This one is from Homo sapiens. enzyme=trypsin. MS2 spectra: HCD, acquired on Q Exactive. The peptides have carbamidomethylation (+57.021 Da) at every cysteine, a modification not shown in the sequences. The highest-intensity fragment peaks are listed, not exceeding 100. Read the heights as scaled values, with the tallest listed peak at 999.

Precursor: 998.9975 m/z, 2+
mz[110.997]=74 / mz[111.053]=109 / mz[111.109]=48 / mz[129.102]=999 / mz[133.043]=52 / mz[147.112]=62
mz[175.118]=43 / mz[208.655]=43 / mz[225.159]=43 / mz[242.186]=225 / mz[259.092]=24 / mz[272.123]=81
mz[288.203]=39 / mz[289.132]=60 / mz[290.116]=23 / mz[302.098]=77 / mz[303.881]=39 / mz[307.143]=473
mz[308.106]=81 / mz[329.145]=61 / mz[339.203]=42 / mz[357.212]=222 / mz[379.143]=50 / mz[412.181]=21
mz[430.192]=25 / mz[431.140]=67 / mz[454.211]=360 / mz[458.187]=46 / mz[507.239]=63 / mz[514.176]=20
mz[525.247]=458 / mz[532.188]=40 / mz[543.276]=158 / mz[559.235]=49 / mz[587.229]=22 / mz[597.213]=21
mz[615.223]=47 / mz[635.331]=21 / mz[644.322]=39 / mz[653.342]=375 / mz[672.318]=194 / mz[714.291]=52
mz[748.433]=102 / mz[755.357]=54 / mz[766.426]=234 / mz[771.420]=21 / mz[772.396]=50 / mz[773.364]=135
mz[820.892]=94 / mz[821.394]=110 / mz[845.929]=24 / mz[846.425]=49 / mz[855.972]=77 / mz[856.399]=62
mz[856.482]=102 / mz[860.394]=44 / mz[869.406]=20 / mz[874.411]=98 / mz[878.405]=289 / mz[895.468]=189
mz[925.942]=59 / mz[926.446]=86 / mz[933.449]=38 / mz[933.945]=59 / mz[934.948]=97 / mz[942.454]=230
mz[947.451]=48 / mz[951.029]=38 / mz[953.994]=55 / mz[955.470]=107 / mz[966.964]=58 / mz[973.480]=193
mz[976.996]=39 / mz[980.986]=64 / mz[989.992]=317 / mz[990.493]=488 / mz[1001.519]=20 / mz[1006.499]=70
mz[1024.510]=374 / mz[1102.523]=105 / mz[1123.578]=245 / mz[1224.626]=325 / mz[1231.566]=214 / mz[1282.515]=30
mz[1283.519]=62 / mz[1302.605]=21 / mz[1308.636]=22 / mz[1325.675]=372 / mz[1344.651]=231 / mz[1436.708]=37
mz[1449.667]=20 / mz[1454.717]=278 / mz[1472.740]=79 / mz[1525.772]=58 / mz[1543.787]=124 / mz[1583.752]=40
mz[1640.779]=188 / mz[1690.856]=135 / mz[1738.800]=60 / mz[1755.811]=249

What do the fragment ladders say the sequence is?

For the precursor at m/z 998.9975 in charge state 2+, the neutral mass is 1995.980 Da.

y series, C-terminal end first, starting from the mass of water plus a proton (19.018):
y1 147.112: +128.094 = K
y2 307.143: +160.031 = C(+57.02)
y3 454.211: +147.068 = F
y4 525.247: +71.036 = A
y5 653.342: +128.095 = K
y6 766.426: +113.084 = L/I
y7 895.468: +129.042 = E
y8 1024.510: +129.042 = E
y9 1123.578: +99.068 = V
y10 1224.626: +101.048 = T
y11 1325.675: +101.049 = T
y12 1454.717: +129.042 = E
y13 1583.752: +129.035 = E
y14 1640.779: +57.027 = G
y15 1755.811: +115.032 = D
Subtract the last y ion from the whole peptide (MH+): 241.18 = maybe K + L/I; order not shown

b series, reading in from the N-terminus, initial value a proton (1.007):
b2 242.186: +241.179 = maybe K + L/I; order not shown
b3 357.212: +115.026 = D
b? 543.276: +186.064 = maybe W, or A + D, or E + G; order not shown
b? 672.318: +129.042 = E
b? 773.364: +101.046 = T
b? 874.411: +101.047 = T
b? 973.480: +99.069 = V
b? 1102.523: +129.043 = E
b? 1231.566: +129.043 = E
b? 1344.651: +113.085 = L/I
b? 1472.740: +128.089 = K
b? 1543.787: +71.047 = A
b? 1690.856: +147.069 = F
End of the b ladder to MH+ - H2O: 288.12 = maybe C(+57.02) + K; order not shown

That gives [gap 241.179]DGEETTVEELKAFCK; these steps do not settle the rest. Each L may be isoleucine.

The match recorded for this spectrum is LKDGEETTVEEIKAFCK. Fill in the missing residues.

LK weighs 241.179, for the gap of 241.179.
Peptide mass: 1995.982 Da (calculated).

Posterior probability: 0.99
Interpreted peaks: y1-H2O+ = 129.102, immonium C(cam) = 133.043, y1+ = 147.112, b2-NH3+ = 225.159, b2+ = 242.186, EE internal = 259.092, y2-H2O+ = 289.132, y2-NH3+ = 290.116, DGE internal = 302.098, y2+ = 307.143, FC internal = 308.106, b3-H2O+ = 339.203, b3+ = 357.212, AFC internal = 379.143, KDGE internal = 430.192, DGEE internal = 431.140, y3+ = 454.211, y4-H2O+ = 507.239, y4+ = 525.247, b5+ = 543.276, a6+ = 644.322, y5+ = 653.342, b6+ = 672.318, b7-H2O+ = 755.357, y6+ = 766.426, b14++ = 772.396, b7+ = 773.364, y14++ = 820.892, y14++ 13C = 821.394, b15++ = 845.929, b15++ 13C = 846.425, b8-H2O+ = 856.399, y15-H2O++ = 869.406, b8+ = 874.411, y15++ = 878.405, y7+ = 895.468, b16++ = 925.942, b16++ 13C = 926.446, y16-H2O++ = 933.449, y16-NH3++ = 933.945, y16++ = 942.454, b9-H2O+ = 955.470, b9+ = 973.480, p-H2O++ = 989.992, p-H2O++ 13C = 990.493, y8-H2O+ = 1006.499, y8+ = 1024.510, b10+ = 1102.523, y9+ = 1123.578, y10+ = 1224.626, b11+ = 1231.566, y11-NH3+ = 1308.636, y11+ = 1325.675, b12+ = 1344.651, y12-H2O+ = 1436.708, y12+ = 1454.717, b13+ = 1472.740, b14-H2O+ = 1525.772, b14+ = 1543.787, y13+ = 1583.752, y14+ = 1640.779, b15+ = 1690.856, y15+ = 1755.811